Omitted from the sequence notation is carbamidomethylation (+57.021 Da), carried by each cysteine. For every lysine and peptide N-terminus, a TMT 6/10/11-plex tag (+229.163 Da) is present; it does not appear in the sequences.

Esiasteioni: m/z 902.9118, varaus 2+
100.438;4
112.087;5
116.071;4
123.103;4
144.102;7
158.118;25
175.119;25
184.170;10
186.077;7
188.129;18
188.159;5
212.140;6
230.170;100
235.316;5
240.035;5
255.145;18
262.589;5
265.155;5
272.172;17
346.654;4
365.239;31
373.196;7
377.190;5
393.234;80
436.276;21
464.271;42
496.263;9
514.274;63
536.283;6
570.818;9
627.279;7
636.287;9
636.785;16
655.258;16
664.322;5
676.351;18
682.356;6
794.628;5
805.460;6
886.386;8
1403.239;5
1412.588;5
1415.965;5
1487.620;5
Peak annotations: 230.17 [intact tag], 393.23 [b1], 514.27 [y4], 464.27 [b2], 365.24 [a1], 175.12 [y1], 436.28 [a2], 676.35 [b4], 255.15 [y2-NH3], 272.17 [y2], 496.26 [y4-H2O], 886.39 [y7], 1412.59 [y12], 112.09 [immonium R-NH3]
Candidate: YAPDENCPDQNPR - 0.99
Monoisotopic mass: 1803.8049 Da
Error: +2.3 ppm
Cleavages seen: 7 of 12
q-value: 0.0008
Source protein: Cell surface hyaluronidase (Cemip2, Q5FWI3)
Stretches of unproven order: P3-D4, E5-N6, C7-D9, Q10-N11

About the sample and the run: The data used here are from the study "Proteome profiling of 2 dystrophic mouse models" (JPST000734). The analysed material came from Mus musculus. The sample was digested using trypsin. The fragmentation method was HCD, and the measurements were made on Q Exactive.